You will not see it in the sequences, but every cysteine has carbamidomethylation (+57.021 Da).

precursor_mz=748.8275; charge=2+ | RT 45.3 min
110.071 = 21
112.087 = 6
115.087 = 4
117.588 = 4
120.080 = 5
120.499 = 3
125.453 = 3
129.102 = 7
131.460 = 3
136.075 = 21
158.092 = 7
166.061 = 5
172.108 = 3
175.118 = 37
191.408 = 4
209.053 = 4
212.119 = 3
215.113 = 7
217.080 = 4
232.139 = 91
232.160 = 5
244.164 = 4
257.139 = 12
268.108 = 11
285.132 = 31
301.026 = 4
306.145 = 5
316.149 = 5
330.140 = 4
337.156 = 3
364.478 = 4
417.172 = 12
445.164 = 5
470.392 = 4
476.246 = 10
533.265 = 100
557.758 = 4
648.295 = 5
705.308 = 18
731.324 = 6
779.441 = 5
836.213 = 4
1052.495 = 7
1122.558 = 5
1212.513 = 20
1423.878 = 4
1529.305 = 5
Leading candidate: FHCSNFIDSVDR
P(correct): 0.90
Intensity explained: 32% | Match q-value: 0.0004 | Protein's organism: Nitrospira moscoviensis | Measured neutral mass: 1495.640 Da | Stretches of unproven order: F1-H2, S4-D8, S9-D11
Ion assignments: 110.071 Imm-H; 112.087 Imm-R-NH3; 120.080 Imm-F; 158.092 y1-NH3; 175.118 y1; 257.139 a2; 285.132 b2; 316.149 int(IDS); 417.172 a3; 445.164 b3; 476.246 y4; 1052.495 y9; 1212.513 y10

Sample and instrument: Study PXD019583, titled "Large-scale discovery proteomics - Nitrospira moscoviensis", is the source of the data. organism=Nitrospira moscoviensis. Sample details: run type: fraction series; strain: M-1; genome: NZ_CP011801.1; material: cells; medium: NOB mineral salts medium with nitrite; setting: membrane bioreactor, steady state; extract: soluble protein fraction, high pH reversed-phase fractionated; fraction: high pH fraction 4. Digestion of the proteins employed trypsin. Data acquired on Q Exactive.